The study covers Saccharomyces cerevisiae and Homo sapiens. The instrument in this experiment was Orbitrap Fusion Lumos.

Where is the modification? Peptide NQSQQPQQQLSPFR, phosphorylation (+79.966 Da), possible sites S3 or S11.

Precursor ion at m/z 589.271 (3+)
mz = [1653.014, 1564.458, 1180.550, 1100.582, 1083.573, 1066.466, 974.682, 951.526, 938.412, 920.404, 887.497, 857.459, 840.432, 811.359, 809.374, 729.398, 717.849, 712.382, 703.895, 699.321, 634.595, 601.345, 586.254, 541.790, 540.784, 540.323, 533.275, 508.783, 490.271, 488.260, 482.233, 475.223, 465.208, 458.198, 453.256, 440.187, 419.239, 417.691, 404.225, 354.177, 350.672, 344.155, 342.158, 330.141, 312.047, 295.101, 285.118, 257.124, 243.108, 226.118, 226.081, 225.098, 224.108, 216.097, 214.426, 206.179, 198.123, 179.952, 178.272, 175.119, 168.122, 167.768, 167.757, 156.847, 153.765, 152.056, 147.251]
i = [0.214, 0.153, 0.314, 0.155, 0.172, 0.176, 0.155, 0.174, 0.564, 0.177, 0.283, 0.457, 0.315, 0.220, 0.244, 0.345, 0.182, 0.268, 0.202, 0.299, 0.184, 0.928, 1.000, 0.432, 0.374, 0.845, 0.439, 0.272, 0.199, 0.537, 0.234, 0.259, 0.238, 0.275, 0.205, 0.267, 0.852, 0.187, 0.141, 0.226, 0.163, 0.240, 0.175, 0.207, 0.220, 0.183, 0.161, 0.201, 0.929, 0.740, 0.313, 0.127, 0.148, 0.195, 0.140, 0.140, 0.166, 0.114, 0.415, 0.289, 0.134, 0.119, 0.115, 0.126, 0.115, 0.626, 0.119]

The ions b(4)+ at 458.198, b(5)+ at 586.254 and y(5)+ at 699.321 fit S11 and not S3. The site is S11, and the peptide is written NQSQQPQQQLS(+79.97)PFR.

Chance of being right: 99%
Peak assignments:
586.254  b(5)+
243.108  b(2)+
601.345  y(5)-H3PO4+
419.239  y(3)+
226.118  internal QP
938.412  y(7)-NH3+
488.260  y(4)-H3PO4+
857.459  y(7)-H3PO4+
541.790  y(9)-H3PO4++
729.398  y(6)-H3PO4+
226.081  b(2)-NH3+
699.321  y(5)+
175.119  y(1)+
458.198  b(4)+
440.187  b(4)-H2O+
809.374  y(6)-H2O+
344.155  internal QSQ
482.233  internal QQPQ
354.177  internal QQP
811.359  b(7)+
330.141  b(3)+
257.124  internal QQ
216.097  internal QS
1066.466  y(8)-NH3+
198.123  internal QP-CO
225.098  b(2)-H2O+